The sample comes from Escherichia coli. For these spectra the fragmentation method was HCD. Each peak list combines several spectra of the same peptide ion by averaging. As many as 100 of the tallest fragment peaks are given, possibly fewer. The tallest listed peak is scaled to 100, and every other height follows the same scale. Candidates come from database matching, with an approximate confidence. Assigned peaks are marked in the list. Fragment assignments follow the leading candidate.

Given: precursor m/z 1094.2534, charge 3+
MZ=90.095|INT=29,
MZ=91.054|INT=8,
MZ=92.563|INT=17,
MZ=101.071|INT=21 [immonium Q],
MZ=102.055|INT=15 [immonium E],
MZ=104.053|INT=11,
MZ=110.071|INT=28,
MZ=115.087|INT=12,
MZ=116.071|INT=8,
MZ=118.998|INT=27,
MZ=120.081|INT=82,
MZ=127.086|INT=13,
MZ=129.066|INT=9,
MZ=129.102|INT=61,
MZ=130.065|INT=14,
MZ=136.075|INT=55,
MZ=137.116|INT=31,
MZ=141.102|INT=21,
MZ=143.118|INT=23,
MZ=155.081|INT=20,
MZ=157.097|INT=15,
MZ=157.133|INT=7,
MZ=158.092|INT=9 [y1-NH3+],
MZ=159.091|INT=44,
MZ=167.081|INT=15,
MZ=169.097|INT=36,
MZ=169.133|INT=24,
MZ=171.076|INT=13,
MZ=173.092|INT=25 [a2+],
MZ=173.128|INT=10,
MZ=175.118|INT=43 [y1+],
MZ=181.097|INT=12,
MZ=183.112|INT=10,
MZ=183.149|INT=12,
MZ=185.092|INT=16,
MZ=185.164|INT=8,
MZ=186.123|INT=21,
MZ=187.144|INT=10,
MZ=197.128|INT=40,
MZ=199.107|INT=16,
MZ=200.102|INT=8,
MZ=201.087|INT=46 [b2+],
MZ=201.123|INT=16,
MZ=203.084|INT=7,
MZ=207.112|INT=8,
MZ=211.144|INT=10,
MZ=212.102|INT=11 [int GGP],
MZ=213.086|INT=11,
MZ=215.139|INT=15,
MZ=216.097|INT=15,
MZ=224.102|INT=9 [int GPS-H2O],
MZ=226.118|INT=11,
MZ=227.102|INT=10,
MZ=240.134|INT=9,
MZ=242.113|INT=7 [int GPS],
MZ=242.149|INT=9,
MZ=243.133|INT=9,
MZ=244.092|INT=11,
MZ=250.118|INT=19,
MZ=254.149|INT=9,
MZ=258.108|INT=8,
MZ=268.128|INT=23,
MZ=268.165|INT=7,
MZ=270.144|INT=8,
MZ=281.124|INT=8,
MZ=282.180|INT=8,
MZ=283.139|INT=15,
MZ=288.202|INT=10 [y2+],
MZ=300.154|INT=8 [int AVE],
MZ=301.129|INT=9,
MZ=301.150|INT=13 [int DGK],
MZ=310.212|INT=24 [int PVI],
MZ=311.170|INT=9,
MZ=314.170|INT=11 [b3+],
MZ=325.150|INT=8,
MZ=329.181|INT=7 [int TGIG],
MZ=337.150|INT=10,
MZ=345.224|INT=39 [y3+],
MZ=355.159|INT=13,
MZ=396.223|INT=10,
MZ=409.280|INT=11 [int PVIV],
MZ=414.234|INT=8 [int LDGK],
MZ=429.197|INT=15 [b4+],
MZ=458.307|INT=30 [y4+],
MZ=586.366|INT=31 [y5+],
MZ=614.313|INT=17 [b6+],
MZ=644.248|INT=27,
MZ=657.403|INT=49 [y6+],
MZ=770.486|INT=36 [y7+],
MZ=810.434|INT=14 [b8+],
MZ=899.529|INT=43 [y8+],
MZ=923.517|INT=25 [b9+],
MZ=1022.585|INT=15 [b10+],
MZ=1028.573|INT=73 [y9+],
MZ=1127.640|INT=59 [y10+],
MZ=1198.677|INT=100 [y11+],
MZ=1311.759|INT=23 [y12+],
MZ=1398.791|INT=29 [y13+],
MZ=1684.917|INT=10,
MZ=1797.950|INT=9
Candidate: AELDGKPVIVCSTGIGGPSTSIAVEELAQLGIR
Confidence: 0.99
PTMs: none; Protein: Uridine phosphorylase (udp, P12758); Protein positions: 55-87; Species: Escherichia coli; Order taken from the database: A1-E2, G5-K6, P7-V8, C11-T20